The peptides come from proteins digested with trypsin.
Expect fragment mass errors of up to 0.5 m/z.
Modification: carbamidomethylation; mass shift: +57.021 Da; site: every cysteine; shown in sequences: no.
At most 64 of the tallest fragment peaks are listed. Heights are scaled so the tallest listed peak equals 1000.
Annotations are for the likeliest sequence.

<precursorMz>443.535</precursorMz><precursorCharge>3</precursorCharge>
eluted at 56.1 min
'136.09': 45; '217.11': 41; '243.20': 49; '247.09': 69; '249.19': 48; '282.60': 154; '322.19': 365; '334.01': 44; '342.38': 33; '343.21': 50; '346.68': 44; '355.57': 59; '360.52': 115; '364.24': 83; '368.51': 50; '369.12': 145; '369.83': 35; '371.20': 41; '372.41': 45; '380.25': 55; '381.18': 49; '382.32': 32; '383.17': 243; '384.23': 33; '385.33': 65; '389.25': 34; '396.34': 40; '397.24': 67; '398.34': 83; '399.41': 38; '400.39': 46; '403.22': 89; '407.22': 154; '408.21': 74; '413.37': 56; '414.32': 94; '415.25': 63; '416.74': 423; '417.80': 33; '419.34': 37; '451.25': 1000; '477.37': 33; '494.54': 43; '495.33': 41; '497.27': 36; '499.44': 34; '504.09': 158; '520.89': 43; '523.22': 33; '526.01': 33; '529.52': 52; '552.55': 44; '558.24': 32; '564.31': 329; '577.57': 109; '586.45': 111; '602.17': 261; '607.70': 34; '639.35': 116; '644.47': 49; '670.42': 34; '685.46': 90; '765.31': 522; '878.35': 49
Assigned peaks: 322.19 [y2 +FR]; 451.25 [y3 +E]; 564.31 [y4 +L]; 282.60 [y4^2]; 364.24 [y5^2 +Y]; 602.17 [b5]; 765.31 [b6 +Y]; 383.17 [b6^2]; 878.35 [b7 +L]; 504.09 [b8^2 +E]; 577.57 [b9^2 +F]; 136.09 [imm(Y)]
Peptide call: DHSFDYLEFR
Confidence: very high, 99%
Other possibilities: -
Calculated monoisotopic mass: 1327.5833 Da; Share of listed intensity explained: 50%; Bond coverage: 5 of 9; Measured neutral mass: 1327.583 Da; Order not shown by the fragments: D1-D5